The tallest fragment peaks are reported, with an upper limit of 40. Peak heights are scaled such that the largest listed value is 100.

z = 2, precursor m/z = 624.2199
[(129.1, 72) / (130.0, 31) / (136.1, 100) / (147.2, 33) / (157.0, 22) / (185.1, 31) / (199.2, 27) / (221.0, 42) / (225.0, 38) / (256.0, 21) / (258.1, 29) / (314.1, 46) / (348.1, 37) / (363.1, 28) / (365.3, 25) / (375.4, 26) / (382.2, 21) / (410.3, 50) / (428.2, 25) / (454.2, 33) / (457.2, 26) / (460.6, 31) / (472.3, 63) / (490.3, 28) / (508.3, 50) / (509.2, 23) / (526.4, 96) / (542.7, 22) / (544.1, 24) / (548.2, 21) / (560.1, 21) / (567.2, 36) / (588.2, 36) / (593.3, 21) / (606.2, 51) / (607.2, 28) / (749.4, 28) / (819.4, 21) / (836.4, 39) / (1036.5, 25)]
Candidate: S(+79.97)DESGAEETDK (prob. 98%)
Modified residues: phosphorylation on S1
Formula: C44H71N12O28P
Error: +1.1 ppm
Explained intensity: 23%
Bond coverage: 4 of 10
Order taken from the database: S1-E3, G5-E8, T9-D10
Annotation: 129.1 y1-H2O; 314.1 b3-H3PO4; 836.4 y8; 147.2 y1; 185.1 b2-H3PO4; 363.1 y3; 749.4 y7; 375.4 y7++; 819.4 y8-NH3

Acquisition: Source species: Mus musculus. The instrument used was Orbitrap Fusion Lumos. Fragment masses are of low resolution, good to about 0.5 m/z.